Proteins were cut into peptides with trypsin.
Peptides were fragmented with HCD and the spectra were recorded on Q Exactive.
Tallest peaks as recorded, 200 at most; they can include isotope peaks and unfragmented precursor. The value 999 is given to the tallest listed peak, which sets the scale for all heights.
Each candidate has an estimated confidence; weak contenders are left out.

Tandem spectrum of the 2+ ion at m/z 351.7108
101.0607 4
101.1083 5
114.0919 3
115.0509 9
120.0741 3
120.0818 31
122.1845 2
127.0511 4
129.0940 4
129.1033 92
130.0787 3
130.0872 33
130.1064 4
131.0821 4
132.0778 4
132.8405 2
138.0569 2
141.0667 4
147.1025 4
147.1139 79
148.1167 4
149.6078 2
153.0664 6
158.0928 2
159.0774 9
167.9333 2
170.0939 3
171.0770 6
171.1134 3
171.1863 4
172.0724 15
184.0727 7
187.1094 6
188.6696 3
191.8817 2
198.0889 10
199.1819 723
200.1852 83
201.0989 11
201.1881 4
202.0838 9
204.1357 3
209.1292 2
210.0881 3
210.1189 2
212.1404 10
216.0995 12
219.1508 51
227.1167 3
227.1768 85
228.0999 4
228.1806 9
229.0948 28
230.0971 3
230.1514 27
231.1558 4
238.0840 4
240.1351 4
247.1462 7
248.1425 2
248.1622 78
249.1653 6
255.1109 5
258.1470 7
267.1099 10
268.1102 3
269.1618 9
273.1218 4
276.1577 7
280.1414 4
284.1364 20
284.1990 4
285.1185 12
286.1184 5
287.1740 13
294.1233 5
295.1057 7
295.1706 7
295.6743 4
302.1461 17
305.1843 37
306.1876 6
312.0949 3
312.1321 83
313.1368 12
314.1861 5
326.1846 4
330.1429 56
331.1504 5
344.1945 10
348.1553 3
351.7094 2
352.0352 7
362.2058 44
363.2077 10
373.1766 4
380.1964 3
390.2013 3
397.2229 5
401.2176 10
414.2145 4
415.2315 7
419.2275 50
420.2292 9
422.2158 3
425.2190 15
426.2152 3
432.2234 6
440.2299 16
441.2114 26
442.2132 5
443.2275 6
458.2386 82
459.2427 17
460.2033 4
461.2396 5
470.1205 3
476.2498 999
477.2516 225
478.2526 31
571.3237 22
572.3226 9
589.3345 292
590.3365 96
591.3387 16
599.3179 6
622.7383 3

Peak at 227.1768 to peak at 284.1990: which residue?
The step is 57.0222; glycine (G) has residue mass 57.0215 and matches it.

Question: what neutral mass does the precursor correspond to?
701.407 Da, found by subtracting 1.00728 from the m/z and multiplying the difference by 2.

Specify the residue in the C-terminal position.
K, lysine.

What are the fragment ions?
147.1139,y1 +K
419.2275,y4 +ANS
210.1189,y4(2+)
476.2498,y5 +G
589.3345,y6 +I
295.1706,y6(2+)
227.1768,b2 +LI
284.1990,b3 +G
129.1033,y1-H2O
130.0872,y1-NH3
401.2176,y4-H2O
458.2386,y5-H2O
571.3237,y6-H2O
199.1819,a2
171.1134,int(IG)
184.0727,int(NS-H2O)
202.0838,int(NS)
255.1109,int(ANS-H2O)
273.1218,int(ANS)
330.1429,int(GANS)
101.1083,immonium K
130.1064,y1-H2O M+1
148.1167,y1 M+1
200.1852,a2 M+1
201.1881,a2 M+2
228.1806,b2 M+1
295.6743,y6(2+) M+1
420.2292,y4 M+1
459.2427,y5-H2O M+1
477.2516,y5 M+1
478.2526,y5 M+2
572.3226,y6-H2O M+1
590.3365,y6 M+1
591.3387,y6 M+2

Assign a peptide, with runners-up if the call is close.
LIGANSK (0.95)

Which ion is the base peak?
m/z 476.2498 is identified as y5, representing the last 5 residues (GANSK), charge 1+.

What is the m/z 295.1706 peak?
mz=295.1706; ion=y6(2+); description=the last 6 residues (IGANSK), charge 2+

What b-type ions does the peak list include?
b2 and b3.

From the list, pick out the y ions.
y1, y4, y5 and y6.